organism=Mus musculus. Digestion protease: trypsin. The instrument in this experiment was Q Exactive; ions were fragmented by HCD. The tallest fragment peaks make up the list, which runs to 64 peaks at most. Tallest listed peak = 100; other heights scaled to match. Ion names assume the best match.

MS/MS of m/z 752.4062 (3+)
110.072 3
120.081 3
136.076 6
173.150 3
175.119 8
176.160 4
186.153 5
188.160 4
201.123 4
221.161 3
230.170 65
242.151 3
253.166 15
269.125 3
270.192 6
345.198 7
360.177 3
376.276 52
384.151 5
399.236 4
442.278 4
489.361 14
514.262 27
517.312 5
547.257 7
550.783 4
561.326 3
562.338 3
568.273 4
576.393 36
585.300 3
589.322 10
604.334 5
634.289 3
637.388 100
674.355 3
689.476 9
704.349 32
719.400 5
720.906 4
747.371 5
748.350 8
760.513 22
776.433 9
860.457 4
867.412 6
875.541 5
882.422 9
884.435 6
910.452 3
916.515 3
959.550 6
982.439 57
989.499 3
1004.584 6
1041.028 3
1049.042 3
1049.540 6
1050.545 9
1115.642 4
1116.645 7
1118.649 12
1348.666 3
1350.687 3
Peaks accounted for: 136.076 Imm-Y, 201.123 int(IS), 230.170 tag ion, 270.192 int(LR), 376.276 y1+, 399.236 int(LRE), 489.361 y2+, 514.262 int(DLRE), 561.326 a2+, 576.393 y3+, 589.322 b2+, 637.388 y9++, 689.476 y4+, 704.349 b3+, 748.350 b9++, 760.513 y5+, 776.433 y11++, 867.412 b4+, 875.541 y6+, 982.439 b5+, 1004.584 y7+
Top hit: (+229.16)-MK(+100.02)DYDLREDAISIK(+229.16) - 90%
Mods: a TMT 6/10/11-plex tag on the N-terminus, succinylation on K2 and a TMT 6/10/11-plex tag on K14; Molecular formula: C93[13C]8H165N21[15N]2O32S; Backbone bonds with an ion: 11 of 13; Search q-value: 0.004; Measured neutral mass: 2254.197 Da; Stretches of unproven order: M1-K2, L6-R7